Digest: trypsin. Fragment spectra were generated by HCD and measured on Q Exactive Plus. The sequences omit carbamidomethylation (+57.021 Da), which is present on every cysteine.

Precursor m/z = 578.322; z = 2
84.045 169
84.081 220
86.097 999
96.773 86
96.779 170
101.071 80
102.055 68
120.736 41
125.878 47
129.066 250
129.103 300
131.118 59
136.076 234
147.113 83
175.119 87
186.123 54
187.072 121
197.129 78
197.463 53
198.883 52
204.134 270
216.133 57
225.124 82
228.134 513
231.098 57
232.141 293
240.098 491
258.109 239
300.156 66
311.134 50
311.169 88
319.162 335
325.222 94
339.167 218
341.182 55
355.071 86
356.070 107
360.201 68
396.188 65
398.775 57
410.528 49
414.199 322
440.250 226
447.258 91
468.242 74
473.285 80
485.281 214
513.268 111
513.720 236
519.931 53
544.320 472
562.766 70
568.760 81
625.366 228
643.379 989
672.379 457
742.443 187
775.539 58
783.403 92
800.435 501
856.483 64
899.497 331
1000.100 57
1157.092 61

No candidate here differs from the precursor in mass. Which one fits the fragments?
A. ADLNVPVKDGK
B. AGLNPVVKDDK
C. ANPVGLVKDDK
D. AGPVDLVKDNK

Selected: A, ADLNVPVKDGK.

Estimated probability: 0.99
Fragment assignments:
86.10 imm(L/I)
643.38 y6
319.16 y3
414.20 b4
129.10 y1-H2O
204.13 y2
625.37 y6-H2O
440.25 internal PVKD
84.08 imm(K-NH3)
742.44 y7
187.07 b2
513.27 b5
325.22 internal PVK
447.26 y4
311.17 internal NVP
147.11 y1
468.24 b9-NH3++
300.16 b3
396.19 b4-H2O
856.48 y8
186.12 y2-H2O
Probably mixed in: EQVQQALNAR [z=2] - y1 175.12, b2 258.11, y3 360.20, y4 473.29, y5 544.32, y6 672.38, y7 800.44